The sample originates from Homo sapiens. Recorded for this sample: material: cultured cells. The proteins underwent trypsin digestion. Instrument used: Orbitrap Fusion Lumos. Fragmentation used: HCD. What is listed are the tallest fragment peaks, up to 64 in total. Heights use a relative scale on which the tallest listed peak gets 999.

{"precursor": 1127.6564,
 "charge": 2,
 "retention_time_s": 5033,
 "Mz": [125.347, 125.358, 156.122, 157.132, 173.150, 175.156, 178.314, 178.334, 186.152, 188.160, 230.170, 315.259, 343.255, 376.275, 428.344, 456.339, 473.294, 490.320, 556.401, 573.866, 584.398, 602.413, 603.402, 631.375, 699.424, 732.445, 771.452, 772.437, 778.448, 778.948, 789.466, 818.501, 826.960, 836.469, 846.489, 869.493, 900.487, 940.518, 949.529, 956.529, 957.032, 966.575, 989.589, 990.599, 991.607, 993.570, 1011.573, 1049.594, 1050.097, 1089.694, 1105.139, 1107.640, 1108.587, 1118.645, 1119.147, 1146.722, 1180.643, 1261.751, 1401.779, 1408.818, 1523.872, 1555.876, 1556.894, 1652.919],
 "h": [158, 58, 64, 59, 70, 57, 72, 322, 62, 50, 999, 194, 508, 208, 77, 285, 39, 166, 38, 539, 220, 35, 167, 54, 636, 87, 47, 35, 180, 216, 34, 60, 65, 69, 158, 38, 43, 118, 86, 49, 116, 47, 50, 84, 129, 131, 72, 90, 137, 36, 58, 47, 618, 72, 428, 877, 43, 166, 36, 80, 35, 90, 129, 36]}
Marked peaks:
- cleaved tag, 230.170
- a1, 315.259
- b1, 343.255
- y1, 376.275
- a2, 428.344
- b2, 456.339
- y2-NH3, 473.294
- y2, 490.320
- a3, 556.401
- y6^2, 573.866
- b3, 584.398
- y3, 603.402
- y7^2, 631.375
- b4, 699.424
- y4, 732.445
- y9^2, 778.448
- y9^2 isotope, 778.948
- a5, 818.501
- y10-H2O^2, 826.960
- b5, 846.489
- y12^2, 956.529
- b6, 993.570
- y5, 1089.694
- b7, 1108.587
- prec-H2O^2, 1118.645
- prec-NH3^2, 1119.147
- y6, 1146.722
- y7, 1261.751
- y8, 1408.818
- y9, 1555.876
- y10-H2O, 1652.919
Candidate peptides:
1. (tmt)-LLQDFFN(deam)GK(tmt)ELNK(tmt)	firm
Modified residues: a TMT 6/10/11-plex tag on the N-terminus, deamidation on N7, a TMT 6/10/11-plex tag on K9 and a TMT 6/10/11-plex tag on K13 | Calculated monoisotopic mass: 2253.2978 Da | Explained intensity: 75% | Neutral mass: 2253.298 Da